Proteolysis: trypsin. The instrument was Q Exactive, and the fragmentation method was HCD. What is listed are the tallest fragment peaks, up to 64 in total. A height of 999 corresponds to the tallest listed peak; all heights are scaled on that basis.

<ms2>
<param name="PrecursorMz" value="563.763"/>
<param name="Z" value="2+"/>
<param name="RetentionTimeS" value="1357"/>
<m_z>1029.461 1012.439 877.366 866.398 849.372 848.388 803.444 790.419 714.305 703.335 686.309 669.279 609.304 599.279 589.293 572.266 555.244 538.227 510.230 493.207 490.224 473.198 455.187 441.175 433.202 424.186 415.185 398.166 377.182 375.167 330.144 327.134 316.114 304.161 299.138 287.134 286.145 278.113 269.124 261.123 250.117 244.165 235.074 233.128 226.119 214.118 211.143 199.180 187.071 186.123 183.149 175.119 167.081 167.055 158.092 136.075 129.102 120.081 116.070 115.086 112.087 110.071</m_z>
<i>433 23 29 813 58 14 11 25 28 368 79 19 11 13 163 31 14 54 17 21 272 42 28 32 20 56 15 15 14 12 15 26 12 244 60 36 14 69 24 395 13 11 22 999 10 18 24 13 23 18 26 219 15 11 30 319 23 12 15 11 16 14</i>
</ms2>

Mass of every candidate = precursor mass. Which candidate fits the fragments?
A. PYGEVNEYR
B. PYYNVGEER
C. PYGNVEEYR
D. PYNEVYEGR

B (PYYNVGEER). How many b and y ions does each candidate match? 4 for A, 11 for B, 4 for C and 5 for D.

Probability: 99%
Fragment matches: 175.119 (y1 +R); 304.161 (y2 +E); 433.202 (y3 +E); 490.224 (y4 +G); 589.293 (y5 +V); 703.335 (y6 +N); 866.398 (y7 +Y); 1029.461 (y8 +Y); 261.123 (b2 +PY); 424.186 (b3 +Y); 538.227 (b4 +N); 158.092 (y1-17); 287.134 (y2-17); 473.198 (y4-17); 572.266 (y5-17); 286.145 (y5-18^2+); 686.309 (y6-17); 848.388 (y7-18); 849.372 (y7-17); 1012.439 (y8-17); 233.128 (a2); 510.230 (a4); 555.244 (p-17^2+); 186.123 (NV-28 internal); 187.071 (GE internal); 214.118 (NV internal); 250.117 (YN-28 internal); 278.113 (YN internal); 299.138 (YY-28 internal); 316.114 (GEE internal); 327.134 (YY internal); 377.182 (YNV internal); 415.185 (VGEE internal); 441.175 (YYN internal); 112.087 (Imm-R-17); 136.075 (Imm-Y)